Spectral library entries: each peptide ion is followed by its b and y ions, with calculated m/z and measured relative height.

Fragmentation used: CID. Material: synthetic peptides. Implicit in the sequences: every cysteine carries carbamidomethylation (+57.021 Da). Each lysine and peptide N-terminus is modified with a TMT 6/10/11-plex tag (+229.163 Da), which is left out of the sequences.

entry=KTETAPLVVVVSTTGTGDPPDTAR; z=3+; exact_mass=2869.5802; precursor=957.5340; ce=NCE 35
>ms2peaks
347.204:0.020 y3
462.231:0.020 y4
495.305:0.020 b5^2
544.254:0.010 y11^2
559.283:0.020 y5
587.428:0.020 b1
600.374:0.060 b7^2
638.294:0.040 y13^2
649.908:0.170 b8^2
656.336:1.000 y6
699.442:0.460 b9^2
748.976:0.410 b10^2
771.363:0.060 y7
798.510:0.320 b11^2
817.518:0.010 b3
828.385:0.120 y8
842.026:0.160 b12^2
892.973:0.020 y18^2
918.566:0.010 b4
929.432:0.090 y9
971.585:0.040 b15^2
986.454:0.210 y10
989.603:0.050 b5
1022.109:0.240 b16^2
1050.620:0.060 b17^2
1087.501:0.110 y11
1108.133:0.900 b18^2
1156.659:0.040 b19^2
1188.549:0.070 y12
1199.740:0.010 b7
1262.699:0.050 b21^2
1275.581:0.110 y13
1298.808:0.030 b8
1313.223:0.030 b22^2
1348.742:0.040 b23^2
1374.650:0.060 y14
1397.877:0.020 b9
1473.718:0.020 y15
1496.945:0.020 b10
1596.014:0.020 b11
$$$$

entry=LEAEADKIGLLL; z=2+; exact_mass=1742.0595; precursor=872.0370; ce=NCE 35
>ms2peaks
343.254:0.050 b1
472.297:0.120 b2
528.376:0.010 y5
543.334:0.030 b3
608.353:0.210 b7^2
664.895:0.310 b8^2
672.377:0.110 b4
693.406:0.360 b9^2
743.414:0.040 b5
749.948:0.990 b10^2
806.490:1.000 b11^2
885.633:0.280 y6
1000.660:0.040 y7
1071.698:0.070 y8
1200.740:0.030 y9
1215.698:0.020 b7
1271.777:0.080 y10
1328.783:0.010 b8
1400.820:0.050 y11
$$$$

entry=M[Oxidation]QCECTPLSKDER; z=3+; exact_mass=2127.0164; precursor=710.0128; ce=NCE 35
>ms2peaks
304.162:0.438 y2
537.311:0.062 y7^2
667.850:0.125 y9^2
912.938:1.000 b11^2
954.368:0.125 b5
977.460:0.125 b12^2
$$$$

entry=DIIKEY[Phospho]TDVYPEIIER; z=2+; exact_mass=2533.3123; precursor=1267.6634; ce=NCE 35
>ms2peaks
417.246:0.020 y3
458.281:0.050 b2
530.330:0.110 y4
571.365:0.070 b3
659.372:0.050 y5
739.334:0.070 y11^2
756.425:0.470 y6
758.889:0.050 b8^2
808.423:0.020 b9^2
889.955:0.080 b10^2
919.488:0.360 y7
928.623:0.190 b4
938.481:0.010 b11^2
982.484:0.130 y13^2
1003.002:0.040 b12^2
1018.557:1.000 y8
1039.026:0.060 y14^2
1057.666:0.210 b5
1059.544:0.050 b13^2
1095.568:0.840 y15^2
1133.584:0.100 y9
1180.608:0.090 b15^2
1234.631:0.150 y10
1300.695:0.040 b6
1401.743:0.030 b7
1477.661:0.130 y11
1516.770:0.610 b8
1606.704:0.060 y12
1615.839:0.200 b9
1778.902:0.290 b10
1963.962:0.070 y13
$$$$

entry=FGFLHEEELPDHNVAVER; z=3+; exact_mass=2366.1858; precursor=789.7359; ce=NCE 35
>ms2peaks
287.171:0.017 y5^2
344.193:0.017 y6^2
377.239:0.086 b1
403.230:0.034 y3
412.722:0.138 y7^2
416.239:0.207 b5^2
434.260:0.034 b2
470.236:0.017 y8^2
474.267:0.103 y4
480.761:0.155 b6^2
518.762:0.190 y9^2
545.282:0.345 b7^2
573.336:0.103 y5
575.304:0.207 y10^2
581.328:0.121 b3
609.803:0.845 b8^2
639.826:0.034 y11^2
666.345:0.621 b9^2
687.378:0.172 y6
694.413:0.276 b4
704.347:0.086 y12^2
714.872:0.103 b10^2
768.868:0.293 y13^2
772.385:0.345 b11^2
824.437:0.190 y7
831.471:0.190 b5
837.398:0.086 y14^2
840.915:0.086 b12^2
893.940:0.052 y15^2
897.936:0.121 b13^2
939.464:0.103 y8
947.470:0.172 b14^2
960.514:0.138 b6
967.474:0.034 y16^2
982.989:0.069 b15^2
995.984:0.034 y17^2
1032.523:0.086 b16^2
1036.517:1.000 y9
1089.557:0.069 b7
1097.044:0.172 b17^2
1149.601:0.121 y10
1218.599:0.138 b8
1278.644:0.069 y11
1331.683:0.121 b9
1407.686:0.052 y12
1543.763:0.017 b11
$$$$

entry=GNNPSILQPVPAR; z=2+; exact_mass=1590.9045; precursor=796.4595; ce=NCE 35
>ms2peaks
287.192:0.060 b1
343.209:0.170 y3
401.235:0.170 b2
442.277:0.020 y4
515.278:0.620 b3
539.330:0.490 y5
612.330:0.060 b4
653.367:0.010 y12^2
667.389:0.140 y6
699.362:0.230 b5
780.473:0.260 y7
812.446:0.370 b6
893.557:0.130 y8
925.530:0.400 b7
980.589:0.120 y9
1053.589:0.680 b8
1077.641:1.000 y10
1150.642:0.040 b9
1191.684:0.160 y11
1249.710:0.350 b10
1305.727:0.080 y12
1417.800:0.120 b12
$$$$

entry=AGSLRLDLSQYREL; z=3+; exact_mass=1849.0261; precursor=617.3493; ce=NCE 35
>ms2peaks
357.727:0.060 b5^2
358.229:0.030 b2
414.269:0.020 b6^2
417.246:0.020 y3
445.261:0.030 b3
471.782:0.410 b7^2
528.324:0.050 b8^2
558.345:0.050 b4
568.801:0.050 y9^2
571.840:0.050 b9^2
580.309:1.000 y4
635.869:0.120 b10^2
646.852:0.010 y10^2
703.394:0.030 y11^2
708.367:0.040 y5
717.401:0.070 b11^2
746.910:0.010 y12^2
775.420:0.030 y13^2
795.400:0.110 y6
908.484:0.230 y7
1023.511:0.030 y8
1136.595:0.020 y9
$$$$

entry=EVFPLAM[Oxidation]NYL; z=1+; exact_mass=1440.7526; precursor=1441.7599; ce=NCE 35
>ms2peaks
458.281:0.210 b2
556.244:0.010 y4
605.350:0.890 b3
627.281:0.020 y5
702.402:0.150 b4
815.486:0.740 b5
837.417:0.550 y7
886.524:1.000 b6
984.486:0.340 y8
1033.559:0.270 b7
1083.554:0.440 y9
1147.602:0.370 b8
1310.665:0.820 b9
$$$$

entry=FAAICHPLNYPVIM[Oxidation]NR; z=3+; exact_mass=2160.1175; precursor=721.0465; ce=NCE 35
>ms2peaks
377.239:0.080 b1
436.197:0.040 y3
465.247:0.600 b6^2
513.773:0.080 b7^2
519.313:0.200 b3
549.281:0.080 y4
570.315:0.560 b8^2
616.826:0.640 y10^2
627.337:0.840 b9^2
632.397:0.280 b4
648.350:0.080 y5
685.356:0.240 y11^2
708.868:0.680 b10^2
745.403:1.000 y6
757.395:0.040 b11^2
765.371:0.080 y12^2
792.428:0.760 b5
806.929:0.160 b12^2
821.913:0.080 y13^2
857.432:0.040 y14^2
863.471:0.120 b13^2
892.950:0.080 y15^2
908.466:0.360 y7
929.486:0.920 b6
936.989:0.080 b14^2
994.010:0.080 b15^2
1022.509:0.480 y8
1135.593:0.120 y9
1232.646:0.480 y10
$$$$

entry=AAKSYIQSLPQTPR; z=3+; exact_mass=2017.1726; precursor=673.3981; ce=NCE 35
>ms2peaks
272.172:0.070 y2
299.669:0.030 y5^2
301.207:0.090 b1
356.211:0.030 y6^2
365.255:0.110 b3^2
372.244:0.030 b2
373.219:0.060 y3
399.727:0.020 y7^2
408.771:0.210 b4^2
490.302:0.580 b5^2
501.278:0.050 y4
520.298:0.030 y9^2
546.845:0.480 b6^2
598.331:0.840 y5
601.830:0.030 y10^2
610.874:1.000 b7^2
645.346:0.620 y11^2
654.390:0.910 b8^2
711.415:0.860 y6
729.502:0.020 b3
759.458:0.020 b10^2
798.447:0.360 y7
816.534:0.020 b4
823.488:0.220 b11^2
823.975:0.100 y12^2
859.494:0.260 y13^2
874.011:0.300 b12^2
922.538:0.220 b13^2
926.505:0.350 y8
979.598:0.050 b5
1039.589:0.180 y9
1092.682:0.050 b6
1202.653:0.040 y10
1220.740:0.030 b7
1289.685:0.060 y11
1307.772:0.020 b8
1420.856:0.050 b9
$$$$

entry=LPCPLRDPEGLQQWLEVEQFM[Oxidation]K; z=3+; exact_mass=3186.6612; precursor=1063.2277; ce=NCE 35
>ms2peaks
343.254:0.140 b1
376.276:0.090 y1
483.791:0.010 b6^2
523.311:0.060 y2
541.305:0.390 b7^2
600.338:0.030 b3
654.353:0.130 b9^2
670.380:0.080 y3
682.863:0.020 b10^2
697.390:0.010 b4
727.881:0.030 y9^2
739.405:0.120 b11^2
798.438:0.110 y4
803.435:0.080 b12^2
810.474:0.040 b5
855.940:0.030 y11^2
867.464:0.250 b13^2
912.482:0.020 y12^2
927.481:0.220 y5
940.993:0.070 y13^2
960.504:0.300 b14^2
966.576:0.060 b6
1005.514:0.070 y14^2
1017.046:0.300 b15^2
1026.549:0.450 y6
1081.603:0.600 b7
1111.554:0.060 y16^2
1131.101:0.290 b17^2
1155.592:0.180 y7
1189.604:0.040 y17^2
1195.622:0.340 b18^2
1246.146:0.080 y18^2
1259.652:0.130 b19^2
1268.676:0.160 y8
1294.673:0.020 y19^2
1307.698:0.030 b9
1333.186:0.300 b20^2
1374.688:0.050 y20^2
1406.704:0.080 b21^2
1423.214:1.000 y21^2
1454.755:0.090 y9
1477.803:0.050 b11
1582.814:0.030 y10
1605.862:0.050 b12
1710.872:0.010 y11
1733.921:0.040 b13
1823.956:0.010 y12
1880.978:0.040 y13
1920.000:0.050 b14
$$$$

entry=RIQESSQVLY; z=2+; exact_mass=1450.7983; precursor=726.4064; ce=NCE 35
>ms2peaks
295.165:0.030 y2
386.271:0.010 b1
465.764:0.010 b6^2
499.355:0.010 b2
529.793:0.510 b7^2
579.327:1.000 b8^2
627.414:0.040 b3
635.869:0.990 b9^2
756.457:0.040 b4
930.521:0.020 b6
1058.579:0.080 b7
1157.648:0.120 b8
1270.732:0.020 b9
$$$$

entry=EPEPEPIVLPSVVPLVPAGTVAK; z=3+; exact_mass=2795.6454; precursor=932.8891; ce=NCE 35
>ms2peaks
376.276:0.062 y1
436.774:0.083 y7^2
447.313:0.146 y2
486.308:0.010 y8^2
546.381:0.042 y3
585.308:0.031 b3
591.376:0.219 y10^2
640.911:0.125 y11^2
647.429:0.031 y4
682.361:0.010 b4
690.445:0.010 y12^2
704.450:0.052 y5
733.961:0.010 y13^2
775.488:0.031 y6
782.487:0.208 y14^2
811.404:0.052 b5
839.029:0.031 y15^2
872.540:0.896 y7
888.563:0.073 y16^2
908.456:0.021 b6
971.609:0.073 y8
1021.540:0.083 b7
1084.693:0.010 y9
1120.609:0.198 b8
1181.745:1.000 y10
1233.693:0.469 b9
1280.814:0.188 y11
1516.846:0.052 b12
1563.967:0.052 y14
1615.914:0.260 b13
1925.120:0.031 b16
$$$$

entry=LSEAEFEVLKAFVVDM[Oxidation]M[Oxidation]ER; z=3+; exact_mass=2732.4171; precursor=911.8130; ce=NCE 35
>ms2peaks
598.232:0.100 y4
759.409:0.100 b5
802.969:0.300 b10^2
838.487:0.300 b11^2
961.556:0.300 b13^2
1011.090:0.200 b14^2
1035.520:0.100 b7
1068.603:1.000 b15^2
1247.672:0.100 b9
$$$$